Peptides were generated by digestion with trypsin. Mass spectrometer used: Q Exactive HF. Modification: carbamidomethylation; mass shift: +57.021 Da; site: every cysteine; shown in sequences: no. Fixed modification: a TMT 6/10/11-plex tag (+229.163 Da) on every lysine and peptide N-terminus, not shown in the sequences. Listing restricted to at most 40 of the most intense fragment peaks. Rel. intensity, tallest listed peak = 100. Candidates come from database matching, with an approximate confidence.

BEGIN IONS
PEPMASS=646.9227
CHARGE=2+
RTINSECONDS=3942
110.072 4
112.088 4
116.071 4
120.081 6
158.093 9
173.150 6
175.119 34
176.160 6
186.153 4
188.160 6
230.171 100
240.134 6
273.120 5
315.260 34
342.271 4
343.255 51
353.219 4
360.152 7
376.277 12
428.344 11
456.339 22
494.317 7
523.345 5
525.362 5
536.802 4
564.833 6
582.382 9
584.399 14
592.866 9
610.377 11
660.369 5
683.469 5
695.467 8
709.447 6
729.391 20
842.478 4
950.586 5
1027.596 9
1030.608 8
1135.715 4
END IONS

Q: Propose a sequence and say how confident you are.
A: ILQVSFK
Match probability: 99%
Next best: none found

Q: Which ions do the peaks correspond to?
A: 230.171 -> intact tag | 343.255 -> b1 | 315.260 -> a1 | 456.339 -> b2 | 584.399 -> b3 | 376.277 -> y1 | 610.377 -> y3 | 428.344 -> a2 | 120.081 -> F immonium | 709.447 -> y4 | 950.586 -> y6 | 523.345 -> y2 | 683.469 -> b4